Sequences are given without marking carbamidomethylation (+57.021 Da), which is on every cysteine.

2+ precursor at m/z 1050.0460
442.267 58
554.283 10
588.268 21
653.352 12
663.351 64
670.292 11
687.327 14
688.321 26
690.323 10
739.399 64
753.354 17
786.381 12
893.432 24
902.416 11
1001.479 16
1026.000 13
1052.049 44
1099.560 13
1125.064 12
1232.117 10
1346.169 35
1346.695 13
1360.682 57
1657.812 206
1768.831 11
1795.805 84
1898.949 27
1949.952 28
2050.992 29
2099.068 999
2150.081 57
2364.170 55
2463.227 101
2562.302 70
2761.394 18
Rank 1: SLLQPEAPAATEEVPEVYR 90%
Calculated monoisotopic mass: 2098.0582 Da | Precursor mass error: +9.1 ppm | Bond coverage: 5 of 18 | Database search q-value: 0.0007 | Precursor neutral mass: 2098.077 Da
What each peak is: 663.351 [y5]; 1360.682 [y12]; 1657.812 [y15]; 893.432 [y16(2+)]; 1898.949 [y17]; 442.267 [b4]; 739.399 [b7]; 1768.831 [y16-17]; 2099.068 [prec]

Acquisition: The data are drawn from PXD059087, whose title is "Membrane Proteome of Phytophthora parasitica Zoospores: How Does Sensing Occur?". The sample analysed here came from Phytophthora nicotianae. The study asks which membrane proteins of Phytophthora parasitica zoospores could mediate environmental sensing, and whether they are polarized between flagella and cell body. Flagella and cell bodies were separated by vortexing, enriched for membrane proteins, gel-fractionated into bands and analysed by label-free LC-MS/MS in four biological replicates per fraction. Conditions of this sample: material: zoospore cell body membrane fraction; time: zoospore stage; medium: V8 liquid medium, then 2% water agar for 7 days, zoospores released in water; extract: membrane-enriched (Mem-PER), SDS-PAGE gel band in-gel tryptic digest. The peptides come from proteins digested with trypsin. Spectra from timsTOF Pro.